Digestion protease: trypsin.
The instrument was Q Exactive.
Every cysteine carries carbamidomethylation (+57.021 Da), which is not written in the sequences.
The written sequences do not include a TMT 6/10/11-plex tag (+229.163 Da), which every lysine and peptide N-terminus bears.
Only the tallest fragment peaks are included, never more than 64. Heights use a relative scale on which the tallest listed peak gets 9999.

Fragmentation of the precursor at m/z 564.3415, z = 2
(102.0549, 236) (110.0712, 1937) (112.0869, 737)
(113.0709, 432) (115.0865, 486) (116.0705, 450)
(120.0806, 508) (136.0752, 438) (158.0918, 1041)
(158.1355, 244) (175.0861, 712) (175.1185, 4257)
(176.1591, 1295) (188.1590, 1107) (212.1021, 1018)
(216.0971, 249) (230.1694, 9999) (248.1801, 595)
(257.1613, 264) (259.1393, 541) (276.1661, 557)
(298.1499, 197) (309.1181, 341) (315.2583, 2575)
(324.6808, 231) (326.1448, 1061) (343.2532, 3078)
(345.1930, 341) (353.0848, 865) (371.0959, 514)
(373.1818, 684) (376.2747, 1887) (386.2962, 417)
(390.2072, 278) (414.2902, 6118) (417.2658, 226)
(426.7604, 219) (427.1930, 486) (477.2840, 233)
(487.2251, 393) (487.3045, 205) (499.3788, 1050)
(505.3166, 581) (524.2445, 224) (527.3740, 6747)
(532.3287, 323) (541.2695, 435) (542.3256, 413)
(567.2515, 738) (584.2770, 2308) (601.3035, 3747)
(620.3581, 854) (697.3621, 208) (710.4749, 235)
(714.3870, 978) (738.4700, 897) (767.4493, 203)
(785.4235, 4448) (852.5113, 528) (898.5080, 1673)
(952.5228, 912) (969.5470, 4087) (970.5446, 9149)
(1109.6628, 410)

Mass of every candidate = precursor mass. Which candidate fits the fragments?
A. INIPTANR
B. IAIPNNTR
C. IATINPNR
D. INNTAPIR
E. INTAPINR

B - IAIPNNTR.

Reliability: 0.99
Matched peaks:
imm. R-17 112.0869
y1-17 158.0918
y1 175.1185
int PN 212.1021
int NT 216.0971
tag ion 230.1694
y2-17 259.1393
y2 276.1661
a1 315.2583
int PNN 326.1448
b1 343.2532
y3-17 373.1818
a2 386.2962
y3 390.2072
b2 414.2902
int PNNT 427.1930
y4-17 487.2251
a3 499.3788
b3 527.3740
y5-17 584.2770
y5 601.3035
y6-17 697.3621
a5 710.4749
y6 714.3870
b5 738.4700
y7 785.4235
b6 852.5113